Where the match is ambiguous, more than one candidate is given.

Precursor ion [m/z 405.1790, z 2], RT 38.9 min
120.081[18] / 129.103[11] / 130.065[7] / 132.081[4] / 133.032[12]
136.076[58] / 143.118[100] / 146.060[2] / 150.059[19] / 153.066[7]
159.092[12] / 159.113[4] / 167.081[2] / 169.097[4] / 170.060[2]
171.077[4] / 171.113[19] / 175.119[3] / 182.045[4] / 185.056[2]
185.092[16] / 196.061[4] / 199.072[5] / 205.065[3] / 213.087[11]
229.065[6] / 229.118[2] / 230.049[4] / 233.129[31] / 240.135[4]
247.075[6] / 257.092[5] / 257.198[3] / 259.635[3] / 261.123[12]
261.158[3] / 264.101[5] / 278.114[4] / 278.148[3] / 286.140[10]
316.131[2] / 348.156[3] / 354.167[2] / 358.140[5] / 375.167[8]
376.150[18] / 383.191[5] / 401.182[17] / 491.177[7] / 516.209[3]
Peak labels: 136.076 immonium Y | 143.118 a2 | 150.059 y1 | 171.113 b2 | 185.092 DP-28 internal | 213.087 DP internal | 229.118 LD internal | 233.129 PY-28 internal | 247.075 y2-17 | 261.123 PY internal | 264.101 y2 | 278.114 YN internal | 286.140 b3 | 375.167 PYN internal | 376.150 DPY internal | 383.191 b4
Potential peptides:
1) GLDPYNM (95%)
Molecular formula: C35H52N8O12S
Error: +1.1 ppm
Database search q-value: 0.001
Specificity: one end was not made by the enzyme
Order not shown by the fragments: G1-L2

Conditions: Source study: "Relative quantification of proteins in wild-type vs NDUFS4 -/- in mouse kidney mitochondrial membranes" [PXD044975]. Source organism: Mus musculus. Sample conditions: material: kidney mitochondrial membranes; genotype: Ndufs4 knockout (-/-); health: Leigh syndrome model; time: age 4-5 weeks. The peptides come from proteins digested with trypsin. Setup: Q Exactive HF, HCD.